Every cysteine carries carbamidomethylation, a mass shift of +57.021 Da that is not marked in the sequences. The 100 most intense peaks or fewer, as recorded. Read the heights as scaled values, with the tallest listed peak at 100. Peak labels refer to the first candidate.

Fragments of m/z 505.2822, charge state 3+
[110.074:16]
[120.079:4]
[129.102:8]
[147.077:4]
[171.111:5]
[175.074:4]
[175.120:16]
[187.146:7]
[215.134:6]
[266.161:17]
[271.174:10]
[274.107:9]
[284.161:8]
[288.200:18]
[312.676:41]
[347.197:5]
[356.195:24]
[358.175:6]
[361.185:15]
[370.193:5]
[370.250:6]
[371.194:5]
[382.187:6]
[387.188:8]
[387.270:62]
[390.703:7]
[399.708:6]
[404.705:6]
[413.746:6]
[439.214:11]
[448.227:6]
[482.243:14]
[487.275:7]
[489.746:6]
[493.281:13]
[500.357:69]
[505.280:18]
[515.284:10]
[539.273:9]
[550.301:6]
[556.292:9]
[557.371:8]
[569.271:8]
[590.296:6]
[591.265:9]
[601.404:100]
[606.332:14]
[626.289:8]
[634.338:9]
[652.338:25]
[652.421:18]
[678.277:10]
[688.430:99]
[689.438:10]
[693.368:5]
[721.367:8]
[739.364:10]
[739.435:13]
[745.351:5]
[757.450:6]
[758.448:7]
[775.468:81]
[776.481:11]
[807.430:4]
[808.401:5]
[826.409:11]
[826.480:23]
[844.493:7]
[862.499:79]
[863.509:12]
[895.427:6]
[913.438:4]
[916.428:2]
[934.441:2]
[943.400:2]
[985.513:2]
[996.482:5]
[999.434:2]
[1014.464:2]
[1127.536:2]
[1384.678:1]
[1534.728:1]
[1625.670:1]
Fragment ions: 175.120 is y1 +R, 288.200 is y2 +L, 387.270 is y3 +V, 500.357 is y4 +L, 601.404 is y5 +T, 688.430 is y6 +S, 775.468 is y7 +S, 862.499 is y8 +S, 266.161 is b2 +HK, 482.243 is b4 +TD, 652.338 is b6 +GL, 739.364 is b7 +S, 370.193 is b7^2+, 826.409 is b8 +S, 913.438 is b9 +S, 271.174 is y2-NH3, 370.250 is y3-NH3, 757.450 is y7-H2O, 758.448 is y7-NH3, 844.493 is y8-H2O, 634.338 is b6-H2O, 721.367 is b7-H2O, 361.185 is b7-H2O^2+, 808.401 is b8-H2O, 404.705 is b8-H2O^2+, 895.427 is b9-H2O, 996.482 is b10-H2O, 505.280 is p^3+, 387.188 is internal TDGL, 110.074 is imm(H), 689.438 is y6 13C, 863.509 is y8 13C
Candidate: HKTDGLSSSTLVLR
Match probability: 0.99
PTMs: none
Elemental formula: C64H112N20O22
Precursor error: -0.8 ppm
Matched intensity: 66%
Bonds covered: 10 of 13
Measured neutral mass: 1512.825 Da
Stretches of unproven order: H1-K2, T3-D4, G5-L6

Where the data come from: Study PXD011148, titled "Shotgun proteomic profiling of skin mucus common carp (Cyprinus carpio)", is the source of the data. Origin (species): Cyprinus carpio. Experimental condition: material: skin mucus; treatment: Ichthyophthirius multifiliis exposure by cohabitation; time: 9 days post-exposure; group: exposed 9 days. The proteins underwent trypsin digestion. Instrument used: TripleTOF 5600.